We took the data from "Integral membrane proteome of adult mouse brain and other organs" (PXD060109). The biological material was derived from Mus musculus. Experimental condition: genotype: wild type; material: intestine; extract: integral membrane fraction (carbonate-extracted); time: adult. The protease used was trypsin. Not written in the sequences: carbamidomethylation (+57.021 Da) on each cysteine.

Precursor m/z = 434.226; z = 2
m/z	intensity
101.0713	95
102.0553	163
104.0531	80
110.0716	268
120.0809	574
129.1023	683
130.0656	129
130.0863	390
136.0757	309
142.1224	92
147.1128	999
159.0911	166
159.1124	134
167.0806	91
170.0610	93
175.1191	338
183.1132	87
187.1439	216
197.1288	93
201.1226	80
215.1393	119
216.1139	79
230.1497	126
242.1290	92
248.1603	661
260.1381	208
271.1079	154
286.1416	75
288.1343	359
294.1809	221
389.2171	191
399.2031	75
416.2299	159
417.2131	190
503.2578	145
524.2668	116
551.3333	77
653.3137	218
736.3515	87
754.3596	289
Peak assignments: 147.1128 (y1 +K), 294.1809 (y2 +F), 524.2668 (y4 +TE), 653.3137 (y5 +E), 754.3596 (y6 +T), 215.1393 (b2 +LT), 129.1023 (y1-H2O), 130.0863 (y1-NH3), 736.3515 (y6-H2O), 197.1288 (b2-H2O), 187.1439 (a2), 102.0553 (immonium E), 120.0809 (immonium F)
Call: LTETEFK (high)
Modified residues: none
Formula: C39H62N8O14
Share of listed intensity explained: 48%
Bonds covered: 5 of 6
Protein: Melanoma inhibitory activity protein 2 (Mia2, Q91ZV0)
Position in protein: 1083-1089
Taxon: Mus musculus
Precursor neutral mass: 866.437 Da